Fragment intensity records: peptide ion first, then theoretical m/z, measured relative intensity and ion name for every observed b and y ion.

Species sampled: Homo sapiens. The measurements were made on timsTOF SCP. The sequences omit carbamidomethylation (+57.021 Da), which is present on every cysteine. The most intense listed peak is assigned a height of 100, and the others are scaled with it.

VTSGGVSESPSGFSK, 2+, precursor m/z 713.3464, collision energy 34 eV
234.14 8 y2
402.20 100 b5
501.27 80 b6
622.32 84 y6
709.35 72 y7
838.39 48 y8
925.43 78 y9
1081.52 58 y11
1138.54 52 y12
1225.57 69 y13

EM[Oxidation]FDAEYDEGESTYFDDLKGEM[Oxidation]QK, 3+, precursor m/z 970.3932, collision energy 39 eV
275.17 39 y2
277.09 100 b2
368.69 60 y6++
539.18 27 b4
608.27 31 y5
610.22 60 b5
739.26 26 b6
789.36 55 y13++
849.45 35 y7
1004.43 34 y17++
1017.35 29 b8
1085.96 52 y18++
1150.48 27 y19++
1186.00 34 y20++
1243.51 31 y21++

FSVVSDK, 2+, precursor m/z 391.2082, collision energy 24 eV
235.11 60 b2
262.14 38 y2
349.17 100 y3
433.24 34 b4
448.24 66 y4
547.31 63 y5
634.34 45 y6

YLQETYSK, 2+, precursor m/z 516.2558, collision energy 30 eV
234.14 92 y2
277.15 75 b2
397.21 74 y3
405.21 68 b3
498.26 100 y4
627.30 60 y5
755.36 84 y6
868.44 52 y7